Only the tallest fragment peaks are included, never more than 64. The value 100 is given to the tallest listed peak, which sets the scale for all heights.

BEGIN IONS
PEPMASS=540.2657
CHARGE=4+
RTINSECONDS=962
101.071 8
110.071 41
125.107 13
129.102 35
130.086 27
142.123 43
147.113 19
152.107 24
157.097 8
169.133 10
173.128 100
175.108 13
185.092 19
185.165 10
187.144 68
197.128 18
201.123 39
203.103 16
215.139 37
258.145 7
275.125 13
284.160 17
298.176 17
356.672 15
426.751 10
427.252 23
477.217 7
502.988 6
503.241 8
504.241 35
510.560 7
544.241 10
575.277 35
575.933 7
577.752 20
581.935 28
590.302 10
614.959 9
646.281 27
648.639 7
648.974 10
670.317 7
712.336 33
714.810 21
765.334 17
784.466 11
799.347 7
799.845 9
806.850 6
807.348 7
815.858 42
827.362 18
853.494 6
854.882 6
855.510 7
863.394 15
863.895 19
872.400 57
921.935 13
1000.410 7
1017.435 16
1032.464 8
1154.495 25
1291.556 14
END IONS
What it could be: {"LTTVLTTHHHW[Trp->Kynurenin]DHAGGNEK": "fairly high"}
Theoretical neutral mass: 2157.0352 Da
Precursor error: -0.7 ppm
Bond coverage: 14 of 18
Taxon: Homo sapiens
Stretches of unproven order: L1-T2, G15-E18
Fragment ions:
y1	147.11
y5	504.24
y6	575.28
y7	712.34
y7^2	356.67
y8	827.36
y9	1017.44
y10	1154.50
y10^2	577.75
y11	1291.56
y11^2	646.28
y12^2	714.81
y13^2	765.33
y13^3	510.56
y14^2	815.86
y14^3	544.24
y15^2	872.40
y15^3	581.94
y16^2	921.94
y16^3	614.96
y17^3	648.64
b2	215.14
y1-18	129.10
y1-17	130.09
y2-18	258.15
y9-17	1000.41
y14-18^2	806.85
y14-17^2	807.35
y15-18^2	863.39
y15-17^2	863.90
b2-18	197.13
b3-18	298.18
a2	187.14
int TV-28	173.13
int TT-28	175.11
int TT-18	185.09
int TV	201.12
int TT	203.10
int HH	275.13
int TTHH	477.22
immonium H	110.07
y17^3 isotope	648.97

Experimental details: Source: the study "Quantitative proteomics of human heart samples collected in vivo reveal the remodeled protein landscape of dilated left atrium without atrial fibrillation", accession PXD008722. The sample comes from Homo sapiens. Recorded for this sample: material: right atrium biopsy; clinical group: mitral valve regurgitation; fraction: 10. Digest: trypsin. Spectra from Q Exactive, fragmentation method HCD.